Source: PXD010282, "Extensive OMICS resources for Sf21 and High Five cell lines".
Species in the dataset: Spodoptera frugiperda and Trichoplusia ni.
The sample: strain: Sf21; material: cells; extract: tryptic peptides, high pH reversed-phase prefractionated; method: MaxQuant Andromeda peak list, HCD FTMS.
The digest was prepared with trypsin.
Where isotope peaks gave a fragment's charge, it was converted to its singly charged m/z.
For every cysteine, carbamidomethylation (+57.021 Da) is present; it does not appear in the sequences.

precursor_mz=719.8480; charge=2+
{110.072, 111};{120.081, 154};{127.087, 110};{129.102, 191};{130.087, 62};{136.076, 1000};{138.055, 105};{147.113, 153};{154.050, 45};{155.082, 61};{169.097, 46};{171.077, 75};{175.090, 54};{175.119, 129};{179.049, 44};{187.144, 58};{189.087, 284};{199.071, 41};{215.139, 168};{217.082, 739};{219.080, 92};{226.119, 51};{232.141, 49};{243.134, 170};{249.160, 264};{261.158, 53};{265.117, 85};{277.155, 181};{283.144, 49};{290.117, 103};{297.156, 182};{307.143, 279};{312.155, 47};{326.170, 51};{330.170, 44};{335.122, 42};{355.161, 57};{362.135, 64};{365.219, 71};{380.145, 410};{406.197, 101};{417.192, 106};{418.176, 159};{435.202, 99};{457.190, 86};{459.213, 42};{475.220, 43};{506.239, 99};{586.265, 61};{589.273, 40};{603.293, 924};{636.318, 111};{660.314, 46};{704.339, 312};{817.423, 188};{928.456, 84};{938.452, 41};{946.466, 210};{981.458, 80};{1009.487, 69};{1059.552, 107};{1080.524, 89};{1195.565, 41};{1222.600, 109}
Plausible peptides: {"SEYLELTPAQCK": "99%"}
Modified residues: only the fixed ones | Calculated mass: 1437.6810 Da | Matched intensity: 76% | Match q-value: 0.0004 | Observed mass: 1437.681 Da
Fragment annotation:
{110.072, 111} ?;{120.081, 154} ?;{127.087, 110} ?;{129.102, 191} y1-H2O;{130.087, 62} y1-NH3;{136.076, 1000} Imm-Y;{138.055, 105} ?;{147.113, 153} y1;{154.050, 45} ?;{155.082, 61} ?;{169.097, 46} PA internal;{171.077, 75} ?;{175.090, 54} ?;{175.119, 129} ?;{179.049, 44} ?;{187.144, 58} LT-CO internal;{189.087, 284} a2;{199.071, 41} b2-H2O;{215.139, 168} LT internal;{217.082, 739} b2;{219.080, 92} ?;{226.119, 51} ?;{232.141, 49} ?;{243.134, 170} LE internal;{249.160, 264} YL-CO internal;{261.158, 53} ?;{265.117, 85} ?;{277.155, 181} YL internal;{283.144, 49} ?;{290.117, 103} y2-NH3;{297.156, 182} PAQ internal;{307.143, 279} y2;{312.155, 47} ?;{326.170, 51} ?;{330.170, 44} ?;{335.122, 42} ?;{355.161, 57} ?;{362.135, 64} b3-H2O;{365.219, 71} ?;{380.145, 410} b3;{406.197, 101} EYL internal;{417.192, 106} y3-H2O;{418.176, 159} y3-NH3;{435.202, 99} y3;{457.190, 86} PAQC internal;{459.213, 42} ?;{475.220, 43} b4-H2O;{506.239, 99} y4;{586.265, 61} y5-NH3;{589.273, 40} ?;{603.293, 924} y5;{636.318, 111} ?;{660.314, 46} ?;{704.339, 312} y6;{817.423, 188} y7;{928.456, 84} y8-H2O;{938.452, 41} ?;{946.466, 210} y8;{981.458, 80} ?;{1009.487, 69} ?;{1059.552, 107} y9;{1080.524, 89} ?;{1195.565, 41} ?;{1222.600, 109} ?